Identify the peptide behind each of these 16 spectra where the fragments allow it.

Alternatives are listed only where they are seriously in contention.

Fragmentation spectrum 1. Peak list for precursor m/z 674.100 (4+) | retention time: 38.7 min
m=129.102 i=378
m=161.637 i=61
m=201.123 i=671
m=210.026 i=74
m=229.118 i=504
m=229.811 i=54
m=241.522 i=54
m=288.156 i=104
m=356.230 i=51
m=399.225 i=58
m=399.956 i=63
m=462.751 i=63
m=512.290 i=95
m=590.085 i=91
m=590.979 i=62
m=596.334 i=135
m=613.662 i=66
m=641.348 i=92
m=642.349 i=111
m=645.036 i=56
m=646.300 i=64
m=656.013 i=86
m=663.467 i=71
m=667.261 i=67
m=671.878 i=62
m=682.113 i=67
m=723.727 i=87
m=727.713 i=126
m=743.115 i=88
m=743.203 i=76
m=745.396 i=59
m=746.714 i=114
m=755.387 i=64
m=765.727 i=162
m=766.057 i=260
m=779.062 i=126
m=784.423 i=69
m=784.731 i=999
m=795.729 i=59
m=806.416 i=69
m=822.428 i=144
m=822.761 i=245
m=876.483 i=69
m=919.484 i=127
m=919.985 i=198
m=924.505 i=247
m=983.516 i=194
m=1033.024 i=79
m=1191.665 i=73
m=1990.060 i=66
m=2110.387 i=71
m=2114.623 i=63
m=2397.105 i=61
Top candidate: DLIGGGSQQSASRSGTPAVGAHRKSPTA (prob. 90%)
Peak identities:
ion	m/z
y25^3+	784.73
a2	201.12
b2	229.12
y24^3+ 13C	766.06
y9	924.51
y26^3+ 13C	822.76
y19^2+ 13C	919.99
y20^2+	983.52
y24^3+	765.73
y26^3+	822.43
y12^2+	596.33
y19^2+	919.48
y22^3+	727.71
y23^3+	746.71
y3	288.16
y10^2+	512.29
y20^3+	656.01
y12	1191.67
y9^2+	462.75
b4	399.23

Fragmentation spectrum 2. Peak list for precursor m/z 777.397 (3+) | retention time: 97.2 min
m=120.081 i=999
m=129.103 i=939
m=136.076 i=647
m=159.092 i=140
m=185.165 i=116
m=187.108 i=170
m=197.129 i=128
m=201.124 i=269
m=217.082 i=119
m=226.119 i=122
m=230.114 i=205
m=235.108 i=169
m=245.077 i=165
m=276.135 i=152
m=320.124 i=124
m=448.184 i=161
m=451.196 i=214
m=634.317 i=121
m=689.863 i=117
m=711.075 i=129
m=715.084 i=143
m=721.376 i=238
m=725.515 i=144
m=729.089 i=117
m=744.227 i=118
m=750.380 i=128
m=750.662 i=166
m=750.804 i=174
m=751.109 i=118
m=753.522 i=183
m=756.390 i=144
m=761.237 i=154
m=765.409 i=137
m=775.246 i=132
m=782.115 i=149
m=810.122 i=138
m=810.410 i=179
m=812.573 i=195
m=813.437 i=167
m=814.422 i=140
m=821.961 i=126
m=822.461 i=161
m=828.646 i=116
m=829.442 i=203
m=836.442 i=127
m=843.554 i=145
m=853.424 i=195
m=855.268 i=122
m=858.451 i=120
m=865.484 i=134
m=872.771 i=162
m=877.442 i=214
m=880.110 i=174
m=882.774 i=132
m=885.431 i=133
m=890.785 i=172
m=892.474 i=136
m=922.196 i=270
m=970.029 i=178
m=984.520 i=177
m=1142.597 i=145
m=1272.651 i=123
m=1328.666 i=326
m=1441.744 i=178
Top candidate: DGFQVITQIGEGTYGQVYKAR (prob. 90%)
Peak identities:
ion	m/z
imm(F)	120.08
imm(Y)	136.08
y12	1328.67
y13^2+	721.38
y13	1441.74
y8	984.52
b4	448.18
y10	1142.60
y16^2+	892.47
b3	320.12

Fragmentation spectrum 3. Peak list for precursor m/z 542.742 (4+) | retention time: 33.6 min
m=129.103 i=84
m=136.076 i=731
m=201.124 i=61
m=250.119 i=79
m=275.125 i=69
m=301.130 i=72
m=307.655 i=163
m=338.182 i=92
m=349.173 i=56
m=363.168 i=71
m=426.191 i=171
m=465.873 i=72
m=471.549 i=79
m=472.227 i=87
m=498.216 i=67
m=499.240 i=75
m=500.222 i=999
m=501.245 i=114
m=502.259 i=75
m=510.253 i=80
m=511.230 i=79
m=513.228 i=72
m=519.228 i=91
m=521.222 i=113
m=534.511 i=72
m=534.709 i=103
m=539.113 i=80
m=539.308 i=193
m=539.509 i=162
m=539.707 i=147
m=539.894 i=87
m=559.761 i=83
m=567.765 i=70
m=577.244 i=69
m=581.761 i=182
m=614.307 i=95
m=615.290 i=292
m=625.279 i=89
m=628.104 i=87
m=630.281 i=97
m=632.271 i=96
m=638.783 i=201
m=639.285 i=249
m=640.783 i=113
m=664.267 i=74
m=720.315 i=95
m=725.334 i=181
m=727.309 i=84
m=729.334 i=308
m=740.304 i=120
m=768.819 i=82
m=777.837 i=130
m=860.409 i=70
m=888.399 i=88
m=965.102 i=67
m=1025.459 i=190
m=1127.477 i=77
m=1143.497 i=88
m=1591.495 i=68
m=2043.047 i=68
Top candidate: DGRGGGPQYHHNYNNYRY (prob. 99%)
Peak identities:
ion	m/z
b6	500.22
imm(Y)	136.08
y5	729.33
y4	615.29
b12^2+ 13C	639.29
b12^2+	638.78
b10	1025.46
b11^2+	581.76
b8	725.33
b12^3+	426.19
y11-NH3^2+	777.84
y3	501.25
y9^2+	640.78
y9-NH3^2+	632.27
b13^2+	720.32
y2	338.18
y8	1143.50
b9	888.40
a6	472.23
b14-NH3^2+	768.82
b10^2+	513.23
int(YH)	301.13
b8^2+	363.17
int(HH)	275.13

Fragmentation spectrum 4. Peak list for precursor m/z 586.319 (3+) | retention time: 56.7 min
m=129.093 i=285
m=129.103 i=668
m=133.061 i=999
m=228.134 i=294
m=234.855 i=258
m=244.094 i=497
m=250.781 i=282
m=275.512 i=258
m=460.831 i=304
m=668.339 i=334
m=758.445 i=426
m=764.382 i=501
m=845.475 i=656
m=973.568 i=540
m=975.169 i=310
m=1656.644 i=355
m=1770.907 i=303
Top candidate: DQEGAVAIKSPVQSSIK (prob. 90%)
Peak identities:
ion	m/z
y1-H2O	129.10
y8	845.48
y9	973.57
b2	244.09
y7	758.45
int(GAV)	228.13

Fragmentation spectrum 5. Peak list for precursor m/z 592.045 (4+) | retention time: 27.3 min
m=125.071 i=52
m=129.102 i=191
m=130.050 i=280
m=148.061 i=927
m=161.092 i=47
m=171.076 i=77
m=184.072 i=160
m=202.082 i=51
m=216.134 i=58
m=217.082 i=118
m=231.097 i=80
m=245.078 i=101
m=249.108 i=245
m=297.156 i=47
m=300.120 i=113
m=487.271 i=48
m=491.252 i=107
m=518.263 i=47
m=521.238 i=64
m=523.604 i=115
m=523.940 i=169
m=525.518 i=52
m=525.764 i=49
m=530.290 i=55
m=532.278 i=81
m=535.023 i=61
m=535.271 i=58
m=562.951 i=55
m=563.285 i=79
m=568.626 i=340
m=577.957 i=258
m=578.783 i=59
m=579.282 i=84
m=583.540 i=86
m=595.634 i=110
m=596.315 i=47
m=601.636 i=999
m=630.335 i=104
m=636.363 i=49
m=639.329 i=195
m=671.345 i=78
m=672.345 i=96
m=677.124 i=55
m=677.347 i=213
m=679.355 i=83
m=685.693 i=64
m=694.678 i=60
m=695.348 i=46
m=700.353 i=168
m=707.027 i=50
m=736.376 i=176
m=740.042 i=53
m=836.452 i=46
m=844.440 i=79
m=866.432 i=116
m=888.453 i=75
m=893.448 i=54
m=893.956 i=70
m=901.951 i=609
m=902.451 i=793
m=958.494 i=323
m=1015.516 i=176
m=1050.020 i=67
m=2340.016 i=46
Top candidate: DESKQKKYGRHNPYAINSTE (prob. 99%)
Peak identities:
ion	m/z
b15^3+	601.64
y1	148.06
b15^2+ 13C	902.45
b15^2+	901.95
b16^2+	958.49
y1-H2O	130.05
b14^3+	577.96
y2	249.11
b17^3+	677.35
b16^3+	639.33
b12^2+	736.38
b17^2+	1015.52
b13^3+ 13C	523.94
int(NS-H2O)	184.07
a2	217.08
b14^2+	866.43
b13^3+	523.60
b12^3+	491.25
b2	245.08
b11^2+	679.36
y2-H2O	231.10
y19^4+	563.29
b18-H2O^2+	1050.02
int(SK)	216.13
b19^3+	740.04
int(NS)	202.08

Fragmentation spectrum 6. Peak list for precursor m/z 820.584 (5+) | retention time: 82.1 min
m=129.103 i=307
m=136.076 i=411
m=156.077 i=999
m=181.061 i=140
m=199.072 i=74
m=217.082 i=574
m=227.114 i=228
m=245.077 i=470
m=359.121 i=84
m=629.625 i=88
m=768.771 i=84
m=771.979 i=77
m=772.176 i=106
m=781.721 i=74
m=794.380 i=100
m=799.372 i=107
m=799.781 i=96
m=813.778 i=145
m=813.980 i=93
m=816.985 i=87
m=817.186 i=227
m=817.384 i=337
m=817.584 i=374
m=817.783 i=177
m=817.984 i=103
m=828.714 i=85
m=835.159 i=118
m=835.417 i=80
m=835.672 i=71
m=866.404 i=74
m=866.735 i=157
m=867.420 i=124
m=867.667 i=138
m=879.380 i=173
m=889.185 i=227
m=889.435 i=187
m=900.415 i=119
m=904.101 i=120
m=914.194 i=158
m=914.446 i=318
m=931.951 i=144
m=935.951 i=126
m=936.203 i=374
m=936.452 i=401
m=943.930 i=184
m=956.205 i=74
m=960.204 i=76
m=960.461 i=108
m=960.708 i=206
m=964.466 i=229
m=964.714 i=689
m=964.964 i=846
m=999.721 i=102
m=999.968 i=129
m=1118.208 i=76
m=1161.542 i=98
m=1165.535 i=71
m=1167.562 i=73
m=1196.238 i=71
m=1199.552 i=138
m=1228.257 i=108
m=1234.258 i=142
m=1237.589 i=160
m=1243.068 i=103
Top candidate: DENSTSENREVKILYFC[+57.0215]KKC[+57.0215]PSRFFDESELYAH (prob. 90%)
Peak identities:
ion	m/z
y1	156.08
a2	217.08
b2	245.08
imm(Y)	136.08
p-NH3^5+ 13C2	817.58
p-NH3^5+ 13C	817.38
y2	227.11
p-NH3^5+	817.19
p-NH3^5+ 13C3	817.78
y14^2+	879.38
y20^3+ 13C	866.74
b29^3+	1199.55
y21^3+	904.10
y13^2+	799.37
b20-NH3^2+	1243.07
p-H2O^5+	816.99
y19^3+	828.71
b3	359.12
y20^3+	866.40

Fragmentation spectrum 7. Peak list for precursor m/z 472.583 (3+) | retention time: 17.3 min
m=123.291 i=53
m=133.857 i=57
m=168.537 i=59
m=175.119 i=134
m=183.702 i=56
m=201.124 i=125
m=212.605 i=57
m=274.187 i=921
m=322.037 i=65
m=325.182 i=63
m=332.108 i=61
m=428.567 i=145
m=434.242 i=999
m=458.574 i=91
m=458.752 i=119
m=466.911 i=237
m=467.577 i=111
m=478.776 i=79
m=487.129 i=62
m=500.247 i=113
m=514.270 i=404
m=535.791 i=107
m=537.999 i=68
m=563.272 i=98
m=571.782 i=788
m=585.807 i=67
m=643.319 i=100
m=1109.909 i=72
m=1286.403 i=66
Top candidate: DIRDKERNDVR (prob. 90%)
Peak identities:
ion	m/z
y10^3+	434.24
y2	274.19
b9^2+	571.78
b8^2+	514.27
p-NH3^3+	466.91
y1	175.12
a2	201.12
y7^2+	458.75
b4	500.25
b9-NH3^2+	563.27
y9-NH3^2+	585.81

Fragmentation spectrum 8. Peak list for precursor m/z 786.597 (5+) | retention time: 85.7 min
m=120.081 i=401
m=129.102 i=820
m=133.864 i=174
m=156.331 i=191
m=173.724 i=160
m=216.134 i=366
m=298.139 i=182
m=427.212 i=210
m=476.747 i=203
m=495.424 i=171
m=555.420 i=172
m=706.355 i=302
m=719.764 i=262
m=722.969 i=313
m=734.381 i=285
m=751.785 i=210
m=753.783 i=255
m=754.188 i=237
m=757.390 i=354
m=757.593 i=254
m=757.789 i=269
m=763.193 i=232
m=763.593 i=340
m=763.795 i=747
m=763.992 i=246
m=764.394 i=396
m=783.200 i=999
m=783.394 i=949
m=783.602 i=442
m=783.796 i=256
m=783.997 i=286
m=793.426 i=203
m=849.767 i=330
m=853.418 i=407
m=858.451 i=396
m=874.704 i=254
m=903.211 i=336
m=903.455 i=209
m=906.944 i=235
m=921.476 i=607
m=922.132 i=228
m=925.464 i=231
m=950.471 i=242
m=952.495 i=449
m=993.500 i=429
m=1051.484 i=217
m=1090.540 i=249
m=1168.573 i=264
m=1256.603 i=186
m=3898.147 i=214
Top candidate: DLRGTYFVSESKISNDSNSLKETARGTYFVKDSLT (prob. 60%); else anything else (prob. 40%)
Peak identities:
ion	m/z
p-NH3^5+	783.20
b14-H2O^2+	783.39
y34^5+ 13C	763.80
b8	952.50
b7	853.42
imm(F)	120.08
y15^2+	858.45
y34^5+	763.59
b6	706.36
b10	1168.57
y34^5+ 13C2	763.99
b17^2+	950.47
b16^2+	906.94
b7^2+	427.21
b8^2+	476.75

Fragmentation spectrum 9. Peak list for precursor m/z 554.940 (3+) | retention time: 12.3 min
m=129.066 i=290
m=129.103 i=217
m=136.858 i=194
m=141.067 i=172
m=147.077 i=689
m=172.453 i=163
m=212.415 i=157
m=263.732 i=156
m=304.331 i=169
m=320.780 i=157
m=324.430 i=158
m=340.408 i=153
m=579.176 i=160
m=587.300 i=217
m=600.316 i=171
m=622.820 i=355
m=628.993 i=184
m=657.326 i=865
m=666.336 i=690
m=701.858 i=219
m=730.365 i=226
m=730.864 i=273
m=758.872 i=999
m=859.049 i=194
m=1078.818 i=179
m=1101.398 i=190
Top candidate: DTKRKQSEAEASAGGAG (prob. 90%)
Peak identities:
ion	m/z
b15^2+	758.87
b12-H2O^2+	657.33
b12^2+	666.34
y2	147.08
b11^2+	622.82
y2-H2O	129.07
b14^2+ 13C	730.86
b14^2+	730.37
b13^2+	701.86
b10^2+	587.30

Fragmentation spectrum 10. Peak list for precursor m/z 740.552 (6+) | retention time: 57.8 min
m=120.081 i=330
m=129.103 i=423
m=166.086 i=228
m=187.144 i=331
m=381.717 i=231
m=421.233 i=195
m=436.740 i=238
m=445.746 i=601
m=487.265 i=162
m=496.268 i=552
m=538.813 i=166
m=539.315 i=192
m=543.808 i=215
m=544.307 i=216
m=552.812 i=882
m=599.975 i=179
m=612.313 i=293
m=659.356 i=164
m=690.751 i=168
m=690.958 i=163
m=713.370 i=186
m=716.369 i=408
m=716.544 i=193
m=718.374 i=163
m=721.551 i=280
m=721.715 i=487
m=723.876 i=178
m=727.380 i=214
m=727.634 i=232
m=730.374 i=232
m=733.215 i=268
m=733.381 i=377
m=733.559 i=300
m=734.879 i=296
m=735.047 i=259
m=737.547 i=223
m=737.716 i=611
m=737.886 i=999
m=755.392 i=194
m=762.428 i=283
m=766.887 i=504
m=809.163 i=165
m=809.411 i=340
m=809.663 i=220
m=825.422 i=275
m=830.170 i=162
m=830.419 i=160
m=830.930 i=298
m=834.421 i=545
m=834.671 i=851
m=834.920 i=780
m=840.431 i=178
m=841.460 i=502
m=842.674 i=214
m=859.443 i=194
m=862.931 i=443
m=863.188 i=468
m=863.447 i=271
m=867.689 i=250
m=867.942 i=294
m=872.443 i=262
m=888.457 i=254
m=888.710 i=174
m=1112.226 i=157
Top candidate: DKRFSKQTITSETIERKSVMTSSHKSESSSTITKKFGNF (prob. 90%)
Peak identities:
ion	m/z
p-NH3^6+ 13C	737.89
b9^2+	552.81
p-NH3^6+	737.72
b7^2+	445.75
b8^2+	496.27
y14^2+	766.89
y7	841.46
imm(F)	120.08
y15^2+	830.93
y5	612.31
b6	762.43
p^5+	888.46
b7-H2O^2+	436.74
b6^2+	381.72
y1	166.09
p-H2O^6+	737.55
b9-H2O^2+ 13C	544.31
b9-H2O^2+	543.81
y7^2+	421.23
y16^3+	599.98
b8-H2O^2+	487.27
y30^3+	1112.23

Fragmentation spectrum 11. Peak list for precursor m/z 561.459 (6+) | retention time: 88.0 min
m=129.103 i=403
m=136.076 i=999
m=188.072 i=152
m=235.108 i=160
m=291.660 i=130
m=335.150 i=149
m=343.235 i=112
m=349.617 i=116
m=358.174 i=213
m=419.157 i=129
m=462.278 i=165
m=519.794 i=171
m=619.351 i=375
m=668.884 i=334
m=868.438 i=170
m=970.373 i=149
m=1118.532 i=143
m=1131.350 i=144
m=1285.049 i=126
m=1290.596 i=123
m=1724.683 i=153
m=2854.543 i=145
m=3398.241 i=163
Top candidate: DKNPAAGDKFKEISYAYEVLSDTKKRQVY (prob. 60%); else anything else (prob. 40%)
Peak identities:
ion	m/z
imm(Y)	136.08
y10^2+	619.35
y11^2+	668.88
b3	358.17
b16^2+	868.44
int(YA)	235.11

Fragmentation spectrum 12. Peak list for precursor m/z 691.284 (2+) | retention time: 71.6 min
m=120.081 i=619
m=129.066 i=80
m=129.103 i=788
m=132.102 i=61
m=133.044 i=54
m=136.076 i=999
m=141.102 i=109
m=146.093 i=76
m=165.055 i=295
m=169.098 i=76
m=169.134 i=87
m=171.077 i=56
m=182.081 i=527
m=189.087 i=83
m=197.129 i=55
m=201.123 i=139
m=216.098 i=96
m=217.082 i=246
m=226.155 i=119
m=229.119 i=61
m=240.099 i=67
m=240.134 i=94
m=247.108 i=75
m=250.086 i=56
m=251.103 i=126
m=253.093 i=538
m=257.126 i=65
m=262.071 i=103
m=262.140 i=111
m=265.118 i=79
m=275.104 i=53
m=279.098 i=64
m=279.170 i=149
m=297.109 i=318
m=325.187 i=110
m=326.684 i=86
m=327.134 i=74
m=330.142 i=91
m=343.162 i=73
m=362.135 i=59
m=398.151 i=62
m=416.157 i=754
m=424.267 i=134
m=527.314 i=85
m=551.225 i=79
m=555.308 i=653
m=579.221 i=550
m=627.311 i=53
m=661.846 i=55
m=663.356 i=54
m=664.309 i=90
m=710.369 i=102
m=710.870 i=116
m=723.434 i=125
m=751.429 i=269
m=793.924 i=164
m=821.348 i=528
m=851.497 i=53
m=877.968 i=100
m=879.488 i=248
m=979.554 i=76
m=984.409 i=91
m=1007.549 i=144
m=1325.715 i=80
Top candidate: DHYYIEYTDY (prob. 99%)
Peak identities:
ion	m/z
imm(Y)	136.08
b3	416.16
b4	579.22
b2	253.09
b6	821.35
y1	182.08
y2	297.11
b7	984.41
a4	551.23
y2-H2O	279.10

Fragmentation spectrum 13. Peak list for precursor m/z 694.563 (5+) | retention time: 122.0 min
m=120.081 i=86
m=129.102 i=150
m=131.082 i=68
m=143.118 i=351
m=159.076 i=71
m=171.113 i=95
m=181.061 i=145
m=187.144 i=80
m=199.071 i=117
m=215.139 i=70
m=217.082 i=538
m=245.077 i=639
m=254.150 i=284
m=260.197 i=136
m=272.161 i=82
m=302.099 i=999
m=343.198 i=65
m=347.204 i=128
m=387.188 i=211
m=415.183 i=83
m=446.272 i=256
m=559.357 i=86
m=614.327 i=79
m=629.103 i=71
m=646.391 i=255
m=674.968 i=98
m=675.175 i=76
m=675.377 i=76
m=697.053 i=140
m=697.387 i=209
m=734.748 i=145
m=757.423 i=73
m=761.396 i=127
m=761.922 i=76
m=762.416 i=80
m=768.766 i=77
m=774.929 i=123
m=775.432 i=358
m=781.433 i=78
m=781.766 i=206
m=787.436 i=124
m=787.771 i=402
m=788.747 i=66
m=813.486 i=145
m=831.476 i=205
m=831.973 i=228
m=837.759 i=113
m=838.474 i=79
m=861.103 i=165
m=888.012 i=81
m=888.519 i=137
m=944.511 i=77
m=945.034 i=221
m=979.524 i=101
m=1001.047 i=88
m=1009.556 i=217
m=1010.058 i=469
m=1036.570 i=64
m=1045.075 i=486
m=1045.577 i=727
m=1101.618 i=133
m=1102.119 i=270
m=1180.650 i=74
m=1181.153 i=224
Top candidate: DRLGTAFPDAKEHVSAKLEDVTEALESLVTRA (prob. 90%)
Peak identities:
ion	m/z
y7	775.43
y4	446.27
y6	646.39
b24^3+	861.10
y8	888.52
y3	347.20
b7	761.40
imm(F)	120.08
y5	559.36
b6	614.33
y7-H2O	757.42

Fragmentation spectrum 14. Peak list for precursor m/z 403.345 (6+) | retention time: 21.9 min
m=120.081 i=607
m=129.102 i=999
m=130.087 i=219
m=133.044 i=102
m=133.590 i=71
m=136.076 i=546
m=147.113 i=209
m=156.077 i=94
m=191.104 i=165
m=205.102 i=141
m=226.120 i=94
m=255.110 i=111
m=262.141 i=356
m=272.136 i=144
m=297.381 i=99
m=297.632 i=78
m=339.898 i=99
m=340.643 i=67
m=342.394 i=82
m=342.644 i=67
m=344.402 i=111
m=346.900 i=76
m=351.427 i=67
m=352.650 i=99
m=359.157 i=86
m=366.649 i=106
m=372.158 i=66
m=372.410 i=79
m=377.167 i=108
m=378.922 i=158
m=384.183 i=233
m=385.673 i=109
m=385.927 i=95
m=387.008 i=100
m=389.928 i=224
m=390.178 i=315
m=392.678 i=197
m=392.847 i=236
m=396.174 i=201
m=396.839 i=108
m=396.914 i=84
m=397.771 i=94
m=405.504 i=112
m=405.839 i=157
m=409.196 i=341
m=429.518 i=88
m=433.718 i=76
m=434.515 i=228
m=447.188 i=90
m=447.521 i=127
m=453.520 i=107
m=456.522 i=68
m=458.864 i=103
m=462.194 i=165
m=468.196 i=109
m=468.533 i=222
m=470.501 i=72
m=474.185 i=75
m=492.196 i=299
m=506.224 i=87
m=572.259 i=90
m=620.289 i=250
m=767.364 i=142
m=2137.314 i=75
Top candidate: DRHYC[+57.0215]GKC[+57.0215]HSTM[+15.9949]VFKDDDK (prob. 99%)
Peak identities:
ion	m/z
y1-H2O	129.10
imm(F)	120.08
imm(Y)	136.08
y2	262.14
b3	409.20
y4	492.20
y5	620.29
p-CH4SO^6+ 13C	392.85
y6^2+	384.18
b10^3+	434.52
y1-NH3	130.09
y1	147.11
p-CH4SO^6+	392.68
b9^3+ 13C	405.84
b2	272.14
y6	767.36
b3^2+	205.10
b9^3+	405.50
b2-NH3	255.11
b11^3+	468.20
y3	377.17
b5^2+	366.65
imm(C(cam))	133.04
b4	572.26
int(FKDD)	506.22
y3-H2O	359.16
y7^2+	433.72
y4-H2O	474.19

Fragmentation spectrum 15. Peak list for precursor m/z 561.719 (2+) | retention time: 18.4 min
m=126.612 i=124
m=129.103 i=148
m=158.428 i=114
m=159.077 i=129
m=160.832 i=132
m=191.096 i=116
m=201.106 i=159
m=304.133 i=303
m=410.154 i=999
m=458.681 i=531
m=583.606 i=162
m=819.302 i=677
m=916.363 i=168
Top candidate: DAQHHDDPMG (prob. 60%); else anything else (prob. 40%)
Peak identities:
ion	m/z
b7^2+	410.15
b7	819.30
b8^2+	458.68
y3	304.13
b8	916.36
a2	159.08

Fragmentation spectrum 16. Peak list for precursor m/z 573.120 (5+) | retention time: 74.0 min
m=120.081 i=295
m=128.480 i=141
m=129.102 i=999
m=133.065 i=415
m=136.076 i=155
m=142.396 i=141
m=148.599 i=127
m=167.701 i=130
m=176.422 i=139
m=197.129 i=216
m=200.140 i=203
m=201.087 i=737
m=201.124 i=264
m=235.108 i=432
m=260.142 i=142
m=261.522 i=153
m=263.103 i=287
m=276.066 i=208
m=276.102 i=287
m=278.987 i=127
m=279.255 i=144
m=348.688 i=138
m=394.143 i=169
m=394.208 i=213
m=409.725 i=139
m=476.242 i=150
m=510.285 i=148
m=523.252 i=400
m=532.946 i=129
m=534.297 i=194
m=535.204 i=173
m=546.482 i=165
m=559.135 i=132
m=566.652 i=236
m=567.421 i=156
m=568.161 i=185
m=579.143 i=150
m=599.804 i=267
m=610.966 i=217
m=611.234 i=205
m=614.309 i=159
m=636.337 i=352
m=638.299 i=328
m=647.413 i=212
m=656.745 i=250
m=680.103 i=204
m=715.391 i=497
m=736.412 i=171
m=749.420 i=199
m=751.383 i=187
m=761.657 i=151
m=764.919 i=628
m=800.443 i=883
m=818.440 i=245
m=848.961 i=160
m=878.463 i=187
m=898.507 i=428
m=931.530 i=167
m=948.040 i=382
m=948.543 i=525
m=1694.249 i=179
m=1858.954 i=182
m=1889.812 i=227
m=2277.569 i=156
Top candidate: MKLKKPKTDTEEVAPVVPPQAEIIEA (prob. 90%)
Peak identities:
ion	m/z
b14^2+	800.44
y2-H2O	201.09
b13^2+	764.92
b17^2+ 13C	948.54
b12^2+	715.39
b16^2+	898.51
int(PPQAE)	523.25
b17^2+	948.04
int(PPQAEI)	636.34
int(PPQA)	394.21
b15^2+	848.96
b13^3+	510.29
b2	260.14

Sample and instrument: The biological material was derived from Trichoplusia ni. The sample: strain: High Five cells; material: purified recombinant human UBR4/KCMF1/CALM1 complex with copurified insect proteins; extract: HisTrap affinity and size-exclusion purification. The proteins underwent Asp-N digestion. The mass spectrometer used was Orbitrap Exploris 480, with HCD as the fragmentation method.